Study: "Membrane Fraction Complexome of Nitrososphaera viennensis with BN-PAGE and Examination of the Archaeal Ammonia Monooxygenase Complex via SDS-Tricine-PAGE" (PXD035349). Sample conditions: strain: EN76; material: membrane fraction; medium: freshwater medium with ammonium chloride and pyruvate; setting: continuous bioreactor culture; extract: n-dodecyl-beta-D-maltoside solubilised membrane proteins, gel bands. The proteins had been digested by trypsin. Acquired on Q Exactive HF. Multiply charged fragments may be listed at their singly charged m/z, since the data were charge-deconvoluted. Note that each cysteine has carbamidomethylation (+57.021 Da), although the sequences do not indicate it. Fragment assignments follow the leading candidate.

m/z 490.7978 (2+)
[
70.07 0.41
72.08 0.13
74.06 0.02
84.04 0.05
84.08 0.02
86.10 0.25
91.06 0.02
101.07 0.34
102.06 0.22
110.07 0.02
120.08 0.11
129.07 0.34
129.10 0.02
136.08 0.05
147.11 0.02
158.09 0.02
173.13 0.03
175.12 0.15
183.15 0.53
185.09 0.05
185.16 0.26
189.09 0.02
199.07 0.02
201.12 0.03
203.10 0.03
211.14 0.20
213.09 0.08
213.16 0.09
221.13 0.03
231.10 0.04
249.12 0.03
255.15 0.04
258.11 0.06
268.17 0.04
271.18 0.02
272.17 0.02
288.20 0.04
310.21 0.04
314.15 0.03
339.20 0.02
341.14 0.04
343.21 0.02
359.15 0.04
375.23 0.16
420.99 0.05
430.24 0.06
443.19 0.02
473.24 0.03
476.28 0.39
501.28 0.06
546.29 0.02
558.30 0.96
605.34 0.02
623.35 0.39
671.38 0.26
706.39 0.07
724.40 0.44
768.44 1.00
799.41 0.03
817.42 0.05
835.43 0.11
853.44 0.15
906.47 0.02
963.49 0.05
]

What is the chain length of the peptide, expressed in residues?
Number of residues: 10.

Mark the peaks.
70.07 [immonium P]; 72.08 [immonium V]; 86.10 [immonium L/I]; 101.07 [internal-GA-CO]; 129.07 [internal-GA]; 158.09 [y1-NH3]; 175.12 [y1]; 183.15 [internal-LP-CO]; 185.16 [a2]; 211.14 [internal-LP]; 213.16 [b2]; 255.15 [y2-NH3]; 268.17 [internal-PIG]; 272.17 [y2]; 310.21 [b3]; 339.20 [internal-PIGA]; 343.21 [y3]; 430.24 [y4]; 501.28 [y5]; 558.30 [y6]; 671.38 [y7]; 768.44 [y8]

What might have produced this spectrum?
VLPIGASAPR
Assignment confidence: firm

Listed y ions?
y1, y2, y3, y4, y5, y6, y7 and y8.

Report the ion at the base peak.
m/z 768.44 is due to y8, that is, the last 8 residues (PIGASAPR), charge 1+.

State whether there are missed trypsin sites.
Missed sites: 0.

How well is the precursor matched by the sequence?
By calculation the m/z is 490.7980, which means an error of -0.4 ppm.